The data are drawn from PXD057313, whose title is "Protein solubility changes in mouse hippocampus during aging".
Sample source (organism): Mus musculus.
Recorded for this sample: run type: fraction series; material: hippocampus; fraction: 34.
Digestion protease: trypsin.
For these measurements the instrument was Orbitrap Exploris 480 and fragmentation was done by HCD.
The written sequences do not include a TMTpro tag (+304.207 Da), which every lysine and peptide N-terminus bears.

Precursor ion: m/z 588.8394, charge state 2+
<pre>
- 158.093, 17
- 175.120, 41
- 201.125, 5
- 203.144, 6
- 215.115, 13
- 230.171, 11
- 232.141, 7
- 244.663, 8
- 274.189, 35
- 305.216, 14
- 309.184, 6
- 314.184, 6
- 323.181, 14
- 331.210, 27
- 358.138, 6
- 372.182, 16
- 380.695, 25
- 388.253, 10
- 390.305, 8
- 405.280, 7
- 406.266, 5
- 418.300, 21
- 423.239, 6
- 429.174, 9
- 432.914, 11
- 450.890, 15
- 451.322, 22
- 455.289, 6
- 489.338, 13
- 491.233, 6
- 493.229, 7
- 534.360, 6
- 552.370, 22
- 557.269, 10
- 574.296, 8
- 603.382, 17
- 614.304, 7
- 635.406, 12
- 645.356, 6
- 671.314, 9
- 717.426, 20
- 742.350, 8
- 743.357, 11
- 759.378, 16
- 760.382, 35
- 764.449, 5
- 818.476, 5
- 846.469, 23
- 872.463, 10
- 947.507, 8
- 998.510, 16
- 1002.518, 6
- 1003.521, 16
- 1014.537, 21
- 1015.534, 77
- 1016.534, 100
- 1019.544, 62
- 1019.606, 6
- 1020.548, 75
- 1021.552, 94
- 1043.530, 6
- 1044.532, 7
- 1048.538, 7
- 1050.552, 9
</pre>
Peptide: LANNEVGR
Est. probability: 99%
Lower-ranked matches: none
Mods: only the fixed ones
Molecular formula: C43[13C]7H86N14[15N]2O16
Calculated mass: 1175.6583 Da
Bond coverage: 7 of 7
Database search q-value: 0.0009
Source protein: BMP/retinoic acid-inducible neural-specific protein 2 (Brinp2, Q6DFY8)
Observed mass: 1175.664 Da
Order not shown by the fragments: none
Marked peaks:
<pre>
- 158.093, 17 y1-NH3
- 175.120, 41 y1
- 201.125, 5 ?
- 203.144, 6 ?
- 215.115, 13 y2-NH3
- 230.171, 11 ?
- 232.141, 7 y2
- 244.663, 8 ?
- 274.189, 35 ?
- 305.216, 14 intact tag
- 309.184, 6 ?
- 314.184, 6 y3-NH3
- 323.181, 14 ?
- 331.210, 27 y3
- 358.138, 6 internal NNE
- 372.182, 16 ?
- 380.695, 25 ?
- 388.253, 10 ?
- 390.305, 8 a1
- 405.280, 7 ?
- 406.266, 5 ?
- 418.300, 21 b1
- 423.239, 6 ?
- 429.174, 9 internal ANNE
- 432.914, 11 ?
- 450.890, 15 ?
- 451.322, 22 ?
- 455.289, 6 ?
- 489.338, 13 b2
- 491.233, 6 ?
- 493.229, 7 ?
- 534.360, 6 ?
- 552.370, 22 ?
- 557.269, 10 y5-NH3
- 574.296, 8 y5
- 603.382, 17 b3
- 614.304, 7 ?
- 635.406, 12 ?
- 645.356, 6 ?
- 671.314, 9 y6-NH3
- 717.426, 20 b4
- 742.350, 8 y7-NH3
- 743.357, 11 ?
- 759.378, 16 y7
- 760.382, 35 ?
- 764.449, 5 ?
- 818.476, 5 a5
- 846.469, 23 b5
- 872.463, 10 ?
- 947.507, 8 ?
- 998.510, 16 ?
- 1002.518, 6 ?
- 1003.521, 16 ?
- 1014.537, 21 ?
- 1015.534, 77 ?
- 1016.534, 100 ?
- 1019.544, 62 ?
- 1019.606, 6 ?
- 1020.548, 75 ?
- 1021.552, 94 ?
- 1043.530, 6 ?
- 1044.532, 7 ?
- 1048.538, 7 ?
- 1050.552, 9 ?
</pre>